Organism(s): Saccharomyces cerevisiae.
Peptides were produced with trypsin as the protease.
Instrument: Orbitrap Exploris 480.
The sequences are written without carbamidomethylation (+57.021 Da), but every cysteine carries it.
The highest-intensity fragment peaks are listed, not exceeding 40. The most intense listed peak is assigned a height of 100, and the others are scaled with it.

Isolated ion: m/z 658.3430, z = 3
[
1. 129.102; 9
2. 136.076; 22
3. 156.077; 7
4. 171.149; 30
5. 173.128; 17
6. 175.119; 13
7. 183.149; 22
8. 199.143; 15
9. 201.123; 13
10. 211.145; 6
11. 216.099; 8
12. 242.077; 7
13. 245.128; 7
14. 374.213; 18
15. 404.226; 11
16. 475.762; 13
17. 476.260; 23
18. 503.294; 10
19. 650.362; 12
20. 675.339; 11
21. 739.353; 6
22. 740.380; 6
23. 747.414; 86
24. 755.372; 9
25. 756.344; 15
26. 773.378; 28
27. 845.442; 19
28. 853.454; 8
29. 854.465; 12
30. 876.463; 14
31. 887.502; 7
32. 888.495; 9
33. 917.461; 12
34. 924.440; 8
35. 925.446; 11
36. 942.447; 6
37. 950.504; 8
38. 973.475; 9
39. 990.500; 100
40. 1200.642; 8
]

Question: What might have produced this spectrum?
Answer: VVTNSTGNPINEPFVTQR [99%]

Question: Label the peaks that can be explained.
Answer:
y1	175.119
y3	404.226
y4	503.294
y5	650.362
y6	747.414
y6 2+	374.213
y7	876.463
y8	990.500
y10	1200.642
b2	199.143
b8	773.378
y8-NH3	973.475
b8-H2O	755.372
b8-NH3	756.344
a2	171.149
internal-VT-CO	173.128
internal-PI-CO	183.149
internal-VT	201.123
internal-PI	211.145
internal-TN	216.099
internal-PF	245.128

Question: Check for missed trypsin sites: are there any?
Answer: Count: 0.

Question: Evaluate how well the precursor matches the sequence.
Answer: That is an error of +2.9 ppm, since the calculated m/z is 658.3411.

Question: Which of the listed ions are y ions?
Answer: y1, y3, y4, y5, y6, y7, y8 and y10.

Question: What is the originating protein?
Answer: Peroxisomal catalase A (CTA1, P15202), residues 21 to 38.